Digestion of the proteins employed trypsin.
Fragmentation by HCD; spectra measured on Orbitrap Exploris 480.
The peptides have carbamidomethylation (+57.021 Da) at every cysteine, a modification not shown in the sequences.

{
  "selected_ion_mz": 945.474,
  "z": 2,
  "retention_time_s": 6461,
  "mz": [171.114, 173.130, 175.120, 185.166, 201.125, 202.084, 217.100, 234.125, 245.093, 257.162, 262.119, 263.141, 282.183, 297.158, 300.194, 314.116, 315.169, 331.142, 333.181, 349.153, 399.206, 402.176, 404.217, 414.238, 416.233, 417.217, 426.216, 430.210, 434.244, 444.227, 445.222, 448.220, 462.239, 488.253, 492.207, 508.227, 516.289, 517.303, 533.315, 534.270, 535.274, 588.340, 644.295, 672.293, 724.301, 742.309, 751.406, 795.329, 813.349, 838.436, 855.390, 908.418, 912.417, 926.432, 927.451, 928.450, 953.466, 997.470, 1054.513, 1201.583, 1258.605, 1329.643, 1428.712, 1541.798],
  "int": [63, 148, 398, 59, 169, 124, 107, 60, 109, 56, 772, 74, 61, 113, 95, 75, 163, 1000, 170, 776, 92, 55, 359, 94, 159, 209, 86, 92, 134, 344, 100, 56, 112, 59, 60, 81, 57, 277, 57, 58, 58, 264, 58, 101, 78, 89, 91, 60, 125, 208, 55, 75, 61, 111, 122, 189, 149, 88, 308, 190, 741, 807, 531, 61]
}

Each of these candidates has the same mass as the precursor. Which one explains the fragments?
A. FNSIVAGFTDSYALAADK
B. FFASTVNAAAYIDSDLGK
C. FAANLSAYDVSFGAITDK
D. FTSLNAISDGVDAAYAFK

The answer is A. b and y ions matched: 16 for A, 0 for B, 2 for C and 0 for D.

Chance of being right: 99%
Peak annotations: {"y3+": 333.18, "y4+": 404.22, "y5+": 517.30, "y6+": 588.34, "y7+": 751.41, "y8+": 838.44, "y9+": 953.47, "y10+": 1054.51, "y11+": 1201.58, "y12+": 1258.61, "y13+": 1329.64, "y14+": 1428.71, "y15+": 1541.80, "b2+": 262.12, "b3+": 349.15, "b4+": 462.24, "y3-H2O+": 315.17, "b2-NH3+": 245.09, "b3-H2O+": 331.14, "b4-H2O+": 444.23, "a2+": 234.13, "a4+": 434.24, "internal VA": 171.11, "internal SI-CO": 173.13, "internal SI": 201.13, "internal NS": 202.08, "internal SIV-H2O": 282.18, "internal SIV": 300.19, "internal NSIV": 414.24}